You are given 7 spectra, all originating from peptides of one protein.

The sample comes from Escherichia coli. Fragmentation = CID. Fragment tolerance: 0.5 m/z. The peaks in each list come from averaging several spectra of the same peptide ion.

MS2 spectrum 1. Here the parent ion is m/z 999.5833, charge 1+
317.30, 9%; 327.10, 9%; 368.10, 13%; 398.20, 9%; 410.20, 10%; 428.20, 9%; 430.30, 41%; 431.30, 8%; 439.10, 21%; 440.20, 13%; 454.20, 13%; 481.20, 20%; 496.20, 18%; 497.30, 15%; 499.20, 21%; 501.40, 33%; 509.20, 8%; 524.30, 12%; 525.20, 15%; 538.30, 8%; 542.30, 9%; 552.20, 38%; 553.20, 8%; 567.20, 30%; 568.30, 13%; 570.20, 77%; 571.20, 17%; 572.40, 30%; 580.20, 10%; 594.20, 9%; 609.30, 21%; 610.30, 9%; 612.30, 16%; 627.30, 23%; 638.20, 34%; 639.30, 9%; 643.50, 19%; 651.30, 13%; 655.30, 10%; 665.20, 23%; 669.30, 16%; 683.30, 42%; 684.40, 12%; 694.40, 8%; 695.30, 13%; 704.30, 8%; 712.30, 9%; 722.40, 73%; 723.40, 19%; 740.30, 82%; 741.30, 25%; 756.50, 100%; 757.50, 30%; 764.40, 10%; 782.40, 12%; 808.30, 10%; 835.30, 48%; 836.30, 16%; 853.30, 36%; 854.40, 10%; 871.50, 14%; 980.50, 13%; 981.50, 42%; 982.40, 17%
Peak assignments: 317.30 y3, 410.20 b5-18, 428.20 b5, 430.30 y4, 431.30 y4 M+1, 481.20 b6-18, 499.20 b6, 501.40 y5, 542.30 a7, 552.20 b7-18, 553.20 b7-18 M+1, 570.20 b7, 571.20 b7 M+1, 572.40 y6, 643.50 y7, 655.30 a8, 665.20 b8-18, 683.30 b8, 684.40 b8 M+1, 712.30 a9, 722.40 b9-18, 723.40 b9-18 M+1, 740.30 b9, 741.30 b9 M+1, 756.50 y8, 757.50 y8 M+1, 835.30 b10-18, 836.30 b10-18 M+1, 853.30 b10, 854.40 b10 M+1, 871.50 y9, 981.50 precursor-18
Peptide matches:
* AGDIAAAIGLK | secure

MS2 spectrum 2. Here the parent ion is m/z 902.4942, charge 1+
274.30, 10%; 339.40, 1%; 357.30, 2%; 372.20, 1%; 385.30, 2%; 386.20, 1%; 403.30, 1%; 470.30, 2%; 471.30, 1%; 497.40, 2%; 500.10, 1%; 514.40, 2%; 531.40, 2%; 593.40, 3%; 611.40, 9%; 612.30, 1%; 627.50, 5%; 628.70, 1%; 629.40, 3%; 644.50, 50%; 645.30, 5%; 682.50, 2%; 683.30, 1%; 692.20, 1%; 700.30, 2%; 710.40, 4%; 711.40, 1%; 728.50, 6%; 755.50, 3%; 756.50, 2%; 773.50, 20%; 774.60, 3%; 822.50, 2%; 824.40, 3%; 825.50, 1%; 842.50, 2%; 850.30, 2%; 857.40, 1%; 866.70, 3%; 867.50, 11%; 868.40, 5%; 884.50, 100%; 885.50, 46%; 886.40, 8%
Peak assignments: 274.30 y2, 611.40 b5-18, 612.30 b5-18 M+1, 629.40 b5, 644.50 y5, 710.40 b6-18, 728.50 b6, 773.50 y6, 774.60 y6 M+1, 884.50 precursor-18
Peptide matches:
* EEIKEVR | secure

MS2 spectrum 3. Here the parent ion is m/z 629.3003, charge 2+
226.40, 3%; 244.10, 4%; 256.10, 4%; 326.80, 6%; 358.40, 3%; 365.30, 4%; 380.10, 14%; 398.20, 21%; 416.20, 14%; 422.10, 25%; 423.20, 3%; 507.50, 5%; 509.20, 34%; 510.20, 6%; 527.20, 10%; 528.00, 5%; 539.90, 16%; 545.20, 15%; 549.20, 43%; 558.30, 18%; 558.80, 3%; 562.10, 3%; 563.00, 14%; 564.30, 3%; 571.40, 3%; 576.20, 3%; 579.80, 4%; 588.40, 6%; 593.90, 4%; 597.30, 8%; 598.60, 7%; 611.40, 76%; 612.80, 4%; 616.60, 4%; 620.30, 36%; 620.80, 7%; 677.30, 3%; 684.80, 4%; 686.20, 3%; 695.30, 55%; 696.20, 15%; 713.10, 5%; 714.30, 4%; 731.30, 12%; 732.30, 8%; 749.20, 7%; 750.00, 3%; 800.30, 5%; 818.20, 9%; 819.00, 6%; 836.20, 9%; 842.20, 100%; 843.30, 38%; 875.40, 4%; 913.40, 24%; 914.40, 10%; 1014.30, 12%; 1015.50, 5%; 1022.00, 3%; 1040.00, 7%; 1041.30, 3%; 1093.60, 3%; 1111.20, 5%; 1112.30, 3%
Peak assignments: 244.10 b3, 398.20 b5-18, 416.20 b5, 422.10 y4, 423.20 y4 M+1, 509.20 y5, 510.20 y5 M+1, 545.20 b6-18, 549.20 y10-18^2, 558.30 y10^2, 563.00 b6, 620.30 precursor-18^2, 677.30 y6-18, 695.30 y6, 696.20 y6 M+1, 731.30 b7-18, 749.20 b7, 818.20 b8-18, 836.20 b8, 842.20 y7, 843.30 y7 M+1, 875.40 b9-18, 913.40 y8, 914.40 y8 M+1, 1014.30 y9
Peptide matches:
* AATTAFWSGM(+15.99)AK | secure

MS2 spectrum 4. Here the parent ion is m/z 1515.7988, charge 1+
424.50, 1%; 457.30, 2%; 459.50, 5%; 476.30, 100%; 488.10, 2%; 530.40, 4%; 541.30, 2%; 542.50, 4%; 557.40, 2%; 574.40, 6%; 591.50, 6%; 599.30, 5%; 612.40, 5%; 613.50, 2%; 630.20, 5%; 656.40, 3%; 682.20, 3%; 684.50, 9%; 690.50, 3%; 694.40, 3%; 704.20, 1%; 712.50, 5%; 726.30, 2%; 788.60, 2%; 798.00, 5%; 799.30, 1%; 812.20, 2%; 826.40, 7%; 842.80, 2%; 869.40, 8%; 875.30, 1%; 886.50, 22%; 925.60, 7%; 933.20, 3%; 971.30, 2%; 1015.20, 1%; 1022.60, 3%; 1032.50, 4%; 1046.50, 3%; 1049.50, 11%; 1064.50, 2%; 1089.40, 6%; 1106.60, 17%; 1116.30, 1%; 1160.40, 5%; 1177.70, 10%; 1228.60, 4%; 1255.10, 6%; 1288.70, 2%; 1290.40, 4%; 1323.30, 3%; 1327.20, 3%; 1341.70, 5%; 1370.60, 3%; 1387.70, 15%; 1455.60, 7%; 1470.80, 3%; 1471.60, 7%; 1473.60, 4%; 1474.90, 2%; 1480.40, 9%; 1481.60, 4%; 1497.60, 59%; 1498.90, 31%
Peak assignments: 476.30 y4, 886.50 y8, 1049.50 y9, 1106.60 y10, 1177.70 y11, 1387.70 y13, 1497.60 precursor-18, 1498.90 precursor-17
Peptide matches:
* AGPLAGYPVVDMGIR | secure

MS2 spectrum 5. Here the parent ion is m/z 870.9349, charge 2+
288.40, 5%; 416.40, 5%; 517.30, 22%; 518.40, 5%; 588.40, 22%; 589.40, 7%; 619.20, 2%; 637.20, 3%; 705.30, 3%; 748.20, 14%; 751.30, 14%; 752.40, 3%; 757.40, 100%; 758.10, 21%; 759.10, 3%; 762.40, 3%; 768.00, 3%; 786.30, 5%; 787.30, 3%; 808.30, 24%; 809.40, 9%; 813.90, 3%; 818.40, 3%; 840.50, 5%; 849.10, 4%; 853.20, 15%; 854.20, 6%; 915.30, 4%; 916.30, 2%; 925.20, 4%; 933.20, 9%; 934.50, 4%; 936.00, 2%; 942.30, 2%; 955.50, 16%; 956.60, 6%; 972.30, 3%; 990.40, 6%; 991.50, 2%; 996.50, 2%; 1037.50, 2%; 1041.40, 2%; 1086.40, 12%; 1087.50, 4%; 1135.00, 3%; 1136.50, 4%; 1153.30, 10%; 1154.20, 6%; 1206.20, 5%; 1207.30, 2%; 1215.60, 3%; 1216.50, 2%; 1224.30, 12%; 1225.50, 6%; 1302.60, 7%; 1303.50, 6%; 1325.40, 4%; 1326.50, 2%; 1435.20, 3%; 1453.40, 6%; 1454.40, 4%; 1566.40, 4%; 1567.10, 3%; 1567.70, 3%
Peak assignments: 517.30 y4, 518.40 y4 M+1, 588.40 y5, 589.40 y5 M+1, 637.20 b6-18, 748.20 y13-18^2 or y13-17^2, 751.30 y6, 752.40 y6 M+1, 786.30 b7, 808.30 y7, 809.40 y7 M+1, 915.30 b8-18, 916.30 b8-18 M+1, 933.20 b8, 955.50 y8, 956.60 y8 M+1, 972.30 b9-18, 990.40 b9, 991.50 b9 M+1, 1086.40 y9, 1087.50 y9 M+1, 1153.30 b10, 1154.20 b10 M+1, 1215.60 y10, 1216.50 y10 M+1, 1224.30 b11, 1225.50 b11 M+1, 1302.60 y11, 1303.50 y11 M+1, 1325.40 b12, 1326.50 b12 M+1, 1453.40 b13, 1454.40 b13 M+1
Peptide matches:
* EVPLSEMFGYATQLR | secure

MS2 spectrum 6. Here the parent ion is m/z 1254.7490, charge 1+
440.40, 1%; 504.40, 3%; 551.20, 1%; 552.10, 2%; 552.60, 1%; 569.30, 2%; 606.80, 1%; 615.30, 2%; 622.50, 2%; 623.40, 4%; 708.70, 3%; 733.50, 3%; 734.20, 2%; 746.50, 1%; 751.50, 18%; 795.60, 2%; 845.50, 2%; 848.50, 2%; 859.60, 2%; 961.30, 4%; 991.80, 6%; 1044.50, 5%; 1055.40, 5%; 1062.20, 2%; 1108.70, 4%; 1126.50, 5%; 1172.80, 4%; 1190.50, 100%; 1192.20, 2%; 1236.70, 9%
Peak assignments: 733.50 b7-18, 751.50 b7, 859.60 y7, 1108.70 b10, 1236.70 precursor-18
Peptide matches:
* AKPVLLEPIM(+15.99)K | secure

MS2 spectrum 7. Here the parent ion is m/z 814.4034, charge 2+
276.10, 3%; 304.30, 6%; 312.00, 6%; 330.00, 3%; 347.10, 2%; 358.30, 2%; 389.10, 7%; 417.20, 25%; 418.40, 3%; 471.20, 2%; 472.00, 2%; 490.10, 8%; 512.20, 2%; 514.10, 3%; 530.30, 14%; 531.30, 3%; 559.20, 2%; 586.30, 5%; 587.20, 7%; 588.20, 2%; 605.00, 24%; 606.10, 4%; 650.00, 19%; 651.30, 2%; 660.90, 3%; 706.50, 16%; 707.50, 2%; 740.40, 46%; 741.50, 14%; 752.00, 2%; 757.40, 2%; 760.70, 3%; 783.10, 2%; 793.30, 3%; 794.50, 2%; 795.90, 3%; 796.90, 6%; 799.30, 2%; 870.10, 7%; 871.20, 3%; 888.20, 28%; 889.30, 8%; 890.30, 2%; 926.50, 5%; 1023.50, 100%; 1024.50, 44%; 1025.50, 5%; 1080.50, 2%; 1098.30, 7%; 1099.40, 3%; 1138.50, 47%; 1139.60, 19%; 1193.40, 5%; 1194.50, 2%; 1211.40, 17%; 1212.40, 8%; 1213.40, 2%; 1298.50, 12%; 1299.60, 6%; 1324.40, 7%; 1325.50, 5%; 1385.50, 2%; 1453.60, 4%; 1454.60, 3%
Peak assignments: 304.30 y2, 312.00 b3-18, 330.00 b3, 417.20 y3, 418.40 y3 M+1, 472.00 b4-18, 490.10 b4, 530.30 y4, 531.30 y4 M+1, 587.20 b5-18, 588.20 b5-18 M+1, 605.00 b5, 606.10 b5 M+1, 650.00 y11^2, 706.50 y12^2, 740.40 y6, 741.50 y6 M+1, 793.30 y7-18, 799.30 b7-18, 870.10 b8-18, 871.20 b8-18 M+1, 888.20 b8, 889.30 b8 M+1, 926.50 y8, 1023.50 y9, 1024.50 y9 M+1, 1098.30 b10, 1099.40 b10 M+1, 1138.50 y10, 1139.60 y10 M+1, 1193.40 b11-18, 1194.50 b11-18 M+1, 1211.40 b11, 1212.40 b11 M+1, 1298.50 y11, 1299.60 y11 M+1, 1324.40 b12, 1325.50 b12 M+1, 1453.60 b13, 1454.60 b13 M+1
Peptide matches:
* DTLC(+57.02)DPDAPIILER | secure

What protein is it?
Elongation factor G (fusA, P0A6M8).

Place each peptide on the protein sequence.
AATTAFWSGMAK (66-77), EEIKEVR (372-378), AGDIAAAIGLK (379-389), DTLCDPDAPIILER (395-408), AGPLAGYPVVDMGIR (563-577), AKPVLLEPIMK (608-618), EVPLSEMFGYATQLR (657-671).

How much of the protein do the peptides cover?
Covered residues: 85/704 (12%).